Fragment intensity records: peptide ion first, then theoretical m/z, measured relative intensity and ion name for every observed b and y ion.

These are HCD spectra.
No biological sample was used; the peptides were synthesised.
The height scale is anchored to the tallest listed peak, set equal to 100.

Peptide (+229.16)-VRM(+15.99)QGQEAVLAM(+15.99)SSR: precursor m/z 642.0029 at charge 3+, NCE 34
175.119=60 = y1
262.151=20 = y2
316.691=20 = b3++
349.183=20 = y3
409.231=20 = b5++
473.261=20 = b6++
537.782=80 = b7++
567.255=60 = y5
573.300=80 = b8++
622.835=100 = b9++
679.377=60 = b10++
680.340=60 = y6
714.895=40 = b11++
779.408=20 = y7
850.445=20 = y8

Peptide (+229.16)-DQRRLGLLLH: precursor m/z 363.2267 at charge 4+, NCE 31
156.077=46 = y1
269.161=4 = y2
345.197=91 = b1
356.887=4 = b7+++
369.237=100 = y9+++
382.245=3 = y3
394.582=8 = b8+++
411.271=2 = y7++
432.277=6 = b9+++
478.285=2 = b6++
534.827=7 = b7++
552.350=1 = y5
591.369=10 = b8++

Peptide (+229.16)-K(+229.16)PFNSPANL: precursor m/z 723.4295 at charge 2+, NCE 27
246.145=8 = y2
414.235=29 = y4
473.300=8 = b4++
501.267=7 = y5
516.816=27 = b5++
565.342=3 = b6++
587.428=45 = b1
600.861=50 = b7++
615.310=2 = y6
657.882=100 = b8++
831.549=2 = b3
859.431=23 = y8
945.592=7 = b4
1032.624=16 = b5

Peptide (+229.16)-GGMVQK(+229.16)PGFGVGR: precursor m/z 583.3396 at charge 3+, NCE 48
175.119=62 = y1
232.140=16 = y2
287.192=19 = b1
331.209=6 = y3
344.213=55 = b2
388.230=16 = y4
475.254=100 = b3
523.819=3 = y8++
530.323=27 = b6++
535.299=12 = y5
574.322=53 = b4
578.849=3 = b7++
587.848=3 = y9++
592.320=18 = y6
607.360=10 = b8++
680.894=3 = b9++
689.373=72 = y7
702.381=45 = b5
709.405=3 = b10++

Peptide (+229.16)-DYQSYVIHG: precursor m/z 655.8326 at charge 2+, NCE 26
213.098=60 = y2
326.182=15 = y3
345.197=2 = b1
425.251=2 = y4
618.317=32 = b8++
636.319=4 = b3
723.351=9 = b4
886.414=30 = b5
966.468=1 = y8
985.483=75 = b6
1098.567=100 = b7

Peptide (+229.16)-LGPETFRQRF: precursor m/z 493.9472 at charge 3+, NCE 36
166.086=10 = y1
303.677=3 = y4++
322.187=4 = y2
343.254=13 = b1
400.276=100 = b2
427.735=16 = y6++
450.246=12 = y3
515.798=7 = b7++
540.783=6 = y8++
569.294=16 = y9++
626.371=46 = b4
727.419=11 = b5
874.487=3 = b6

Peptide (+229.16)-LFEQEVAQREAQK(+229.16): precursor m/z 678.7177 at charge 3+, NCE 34
343.254=77 = b1
376.276=58 = y1
430.761=12 = y5++
490.323=27 = b2
494.790=12 = y6++
504.334=27 = y2
530.309=15 = y7++
575.371=46 = y3
579.843=100 = y8++
619.365=46 = b3
644.365=12 = y9++
665.869=27 = b9++
704.414=46 = y4
708.394=58 = y10++
730.391=15 = b10++
747.424=27 = b4
772.915=31 = y11++
829.939=15 = b12++
846.449=81 = y12++
876.466=58 = b5
975.535=19 = b6
1046.572=15 = b7

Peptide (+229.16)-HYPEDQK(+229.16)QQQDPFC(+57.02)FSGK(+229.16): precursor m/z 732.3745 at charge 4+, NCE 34
260.668=2 = y3++
334.202=2 = y4++
367.229=21 = b1
376.276=13 = y1
378.698=6 = b4++
414.218=6 = y5++
433.297=60 = y2
436.211=11 = b5++
452.915=6 = b7+++
487.752=1 = y6++
495.601=8 = b8+++
500.240=5 = b6++
520.329=100 = y3
530.292=30 = b2
536.278=11 = y7++
538.288=11 = b9+++
580.974=6 = b10+++
593.792=1 = y8++
619.316=40 = b11+++
651.667=4 = b12+++
667.398=64 = y4
678.869=27 = b7++
686.028=2 = y13+++
700.690=2 = b13+++
742.899=22 = b8++
756.388=3 = b4
806.928=19 = b9++
827.428=36 = y5
870.957=20 = b10++
928.471=82 = b11++
974.497=5 = y6
976.997=2 = b12++
999.473=1 = b6
1050.531=12 = b13++
1071.549=8 = y7
1086.051=2 = y14++
1130.547=2 = b14++
1186.576=2 = y8

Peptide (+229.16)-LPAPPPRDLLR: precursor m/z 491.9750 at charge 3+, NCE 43
175.119=62 = y1
288.203=4 = y2
343.254=90 = b1
385.238=3 = y6++
401.287=32 = y3
433.764=13 = y7++
440.307=17 = b2
479.805=2 = b7++
482.290=43 = y8++
511.344=100 = b3
516.314=9 = y4
517.809=8 = y9++
537.319=13 = b8++
566.335=37 = y10++
593.861=2 = b9++
650.403=2 = b10++
769.468=2 = y6
866.521=3 = y7
963.573=3 = y8
1034.611=1 = y9

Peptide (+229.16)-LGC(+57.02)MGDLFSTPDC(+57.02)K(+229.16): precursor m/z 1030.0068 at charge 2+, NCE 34
343.254=31 = b1
376.276=21 = y1
400.276=11 = b2
536.306=100 = y2
560.306=17 = b3
651.333=5 = y3
691.347=13 = b4
748.386=88 = y4
849.434=17 = y5
863.395=71 = b6
936.466=24 = y6
976.479=19 = b7
1083.534=11 = y7
1123.548=17 = b8
1196.618=19 = y8
1210.580=10 = b9
1311.645=13 = y9
1368.667=4 = y10
1499.707=2 = y11
1523.707=10 = b12
1716.759=2 = y13